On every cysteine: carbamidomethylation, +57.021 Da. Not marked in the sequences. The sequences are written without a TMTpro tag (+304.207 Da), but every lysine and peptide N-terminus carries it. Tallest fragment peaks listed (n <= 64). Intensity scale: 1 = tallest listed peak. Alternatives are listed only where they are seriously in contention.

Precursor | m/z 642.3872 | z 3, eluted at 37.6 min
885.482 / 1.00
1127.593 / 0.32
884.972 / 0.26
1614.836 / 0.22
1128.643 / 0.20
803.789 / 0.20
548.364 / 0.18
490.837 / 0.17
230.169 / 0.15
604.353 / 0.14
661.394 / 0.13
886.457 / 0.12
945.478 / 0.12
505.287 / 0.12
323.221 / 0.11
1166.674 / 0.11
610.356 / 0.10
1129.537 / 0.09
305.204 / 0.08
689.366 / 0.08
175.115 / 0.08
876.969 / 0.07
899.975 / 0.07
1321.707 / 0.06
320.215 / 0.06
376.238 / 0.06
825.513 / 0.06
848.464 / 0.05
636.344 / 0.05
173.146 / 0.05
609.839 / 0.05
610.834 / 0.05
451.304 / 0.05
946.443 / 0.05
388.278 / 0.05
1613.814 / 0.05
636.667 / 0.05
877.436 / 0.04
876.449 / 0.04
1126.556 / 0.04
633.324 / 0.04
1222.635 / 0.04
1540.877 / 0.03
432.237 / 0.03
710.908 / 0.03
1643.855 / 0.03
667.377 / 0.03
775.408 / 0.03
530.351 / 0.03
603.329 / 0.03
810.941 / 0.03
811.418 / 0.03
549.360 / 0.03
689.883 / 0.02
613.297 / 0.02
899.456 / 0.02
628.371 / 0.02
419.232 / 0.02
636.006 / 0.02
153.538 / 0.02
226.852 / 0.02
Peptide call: AEVPEDKPK
Probability correct: 0.98
PTMs: only the fixed ones | Chemical formula: C68[13C]21H148N14[15N]6O25 | Share of listed intensity explained: 15% | Backbone bonds with an ion: 4 of 8 | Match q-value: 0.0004 | Protein: Heat shock 70 kDa protein 4L (HSPA4L, O95757) | Position in protein: 793-801 | Measured neutral mass: 1924.140 Da | Residues the ladder does not order: A1-E2, P4-D6, P8-K9
Peak annotations: 490.837 is y3++ | 505.287 is b2 | 548.364 is y2 | 604.353 is b3 | 661.394 is y6++ | 945.478 is b6

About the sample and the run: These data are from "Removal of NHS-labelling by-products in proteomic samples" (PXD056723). Species in the dataset: Homo sapiens and Bos taurus. Experimental condition: strain: Expi293; material: cell line tryptic peptides; treatment: Tris quench. Proteins were cut into peptides with trypsin. Mass spectrometer Orbitrap Ascend, fragmentation HCD.